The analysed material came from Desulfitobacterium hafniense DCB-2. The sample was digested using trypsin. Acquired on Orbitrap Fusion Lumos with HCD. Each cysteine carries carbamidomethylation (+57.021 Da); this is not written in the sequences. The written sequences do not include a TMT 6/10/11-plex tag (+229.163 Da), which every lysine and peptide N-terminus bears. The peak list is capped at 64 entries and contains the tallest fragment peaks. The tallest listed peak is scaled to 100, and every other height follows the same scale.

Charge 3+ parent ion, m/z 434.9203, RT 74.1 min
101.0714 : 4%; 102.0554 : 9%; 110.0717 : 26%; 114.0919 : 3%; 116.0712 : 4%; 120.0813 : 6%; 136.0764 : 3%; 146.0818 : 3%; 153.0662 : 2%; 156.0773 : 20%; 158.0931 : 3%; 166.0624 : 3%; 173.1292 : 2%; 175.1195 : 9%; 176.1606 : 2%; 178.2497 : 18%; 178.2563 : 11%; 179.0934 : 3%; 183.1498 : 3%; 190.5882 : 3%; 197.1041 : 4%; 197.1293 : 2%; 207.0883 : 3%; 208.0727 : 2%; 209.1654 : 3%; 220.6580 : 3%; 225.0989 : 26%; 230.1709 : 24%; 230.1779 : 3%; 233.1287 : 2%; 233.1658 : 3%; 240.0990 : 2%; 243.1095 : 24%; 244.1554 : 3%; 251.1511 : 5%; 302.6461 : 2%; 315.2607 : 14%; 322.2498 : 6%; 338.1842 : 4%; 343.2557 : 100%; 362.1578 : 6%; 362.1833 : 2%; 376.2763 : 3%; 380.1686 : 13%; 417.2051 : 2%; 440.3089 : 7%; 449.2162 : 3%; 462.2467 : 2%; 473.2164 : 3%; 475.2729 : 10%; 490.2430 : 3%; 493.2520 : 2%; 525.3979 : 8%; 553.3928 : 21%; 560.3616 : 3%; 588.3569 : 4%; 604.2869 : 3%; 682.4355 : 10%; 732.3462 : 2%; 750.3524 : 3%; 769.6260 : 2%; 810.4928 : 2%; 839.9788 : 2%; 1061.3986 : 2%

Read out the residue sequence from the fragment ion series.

Precursor at m/z 434.9203 and 3+, hence neutral mass 1301.739 Da.

y series, read from the C-terminus, beginning at water plus a proton (19.018):
y1 156.0773: +137.0595 = H
y2 243.1095: +87.0322 = S
y3 380.1686: +137.0591 = H
y4 493.2520: +113.0834 = L/I
y6 750.3524: +257.1004 = a gap that could be A + W, or C(+57.02) + P, or E + Q
What is left from the last y ion to MH+: 552.39 = unidentified residues

b ions read from the N-terminal end; the starting point is a proton (1.007):
b1 343.2557: +342.2484 = L/I with the terminal +229.16
b2 440.3089: +97.0532 = P
b3 553.3928: +113.0839 = L/I
b4 682.4355: +129.0427 = E
b5 810.4928: +128.0573 = Q

We match the spectrum to IPLEQIHSH, calculated mass 1301.729 Da. The ladders do not distinguish L from I.

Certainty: 0.99
Ions assigned:
- b1, 343.2557
- y2-H2O, 225.0989
- imm(H), 110.0717
- y2, 243.1095
- cleaved tag, 230.1709
- b3, 553.3928
- y1, 156.0773
- a1, 315.2607
- y3, 380.1686
- b4, 682.4355
- imm(E), 102.0554
- a3, 525.3979
- b2, 440.3089
- y3-H2O, 362.1578
- int. IH, 251.1511
- imm(Q), 101.0714
- int. IHS, 338.1842
- y3 2+, 190.5882
- y5-NH3, 604.2869
- y6, 750.3524
- y6-H2O, 732.3462
- b5, 810.4928
- y5-NH3 2+, 302.6461
- y4, 493.2520